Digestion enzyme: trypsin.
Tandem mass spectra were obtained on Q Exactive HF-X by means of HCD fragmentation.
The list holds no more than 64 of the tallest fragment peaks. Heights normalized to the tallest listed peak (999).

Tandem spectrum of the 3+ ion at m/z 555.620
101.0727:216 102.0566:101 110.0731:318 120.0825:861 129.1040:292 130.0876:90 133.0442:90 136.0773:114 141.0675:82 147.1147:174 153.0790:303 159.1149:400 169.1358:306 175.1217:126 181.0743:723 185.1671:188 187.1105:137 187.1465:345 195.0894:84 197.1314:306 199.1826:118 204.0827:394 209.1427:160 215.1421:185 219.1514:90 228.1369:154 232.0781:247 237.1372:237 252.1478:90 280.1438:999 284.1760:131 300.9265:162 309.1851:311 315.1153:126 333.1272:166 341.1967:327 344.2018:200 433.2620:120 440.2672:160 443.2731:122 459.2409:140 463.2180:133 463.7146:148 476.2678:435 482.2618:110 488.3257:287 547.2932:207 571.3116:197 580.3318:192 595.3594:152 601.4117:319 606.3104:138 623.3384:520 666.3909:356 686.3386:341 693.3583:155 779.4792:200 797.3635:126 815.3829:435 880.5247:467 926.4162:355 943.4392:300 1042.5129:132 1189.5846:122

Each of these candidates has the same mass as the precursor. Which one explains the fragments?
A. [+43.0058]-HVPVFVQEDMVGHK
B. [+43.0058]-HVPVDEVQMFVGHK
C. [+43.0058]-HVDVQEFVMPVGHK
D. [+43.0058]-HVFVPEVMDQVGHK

Choice A, [+43.0058]-HVPVFVQEDMVGHK. Matched b and y fragment ions: 15 for A, 9 for B, 7 for C and 9 for D.

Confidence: fairly high
Ion assignments: imm. Q (101.0727) | imm. E (102.0566) | imm. H (110.0731) | imm. F (120.0825) | y1-H2O (129.1040) | y1-NH3 (130.0876) | y1 (147.1147) | a1 (153.0790) | internal-VP-CO (169.1358) | b1 (181.0743) | internal-GH (195.0894) | internal-VP (197.1314) | internal-VQ (228.1369) | a2 (252.1478) | b2 (280.1438) | y2 (284.1760) | y3 (341.1967) | internal-PVF (344.2018) | y4 (440.2672) | internal-VPVF (443.2731) | y8-H2O++ (463.2180) | y8-NH3++ (463.7146) | b4 (476.2678) | y5 (571.3116) | b5 (623.3384) | y6 (686.3386) | y12++ (693.3583) | y7 (815.3829) | y8-NH3 (926.4162) | y8 (943.4392) | y9 (1042.5129) | y10 (1189.5846)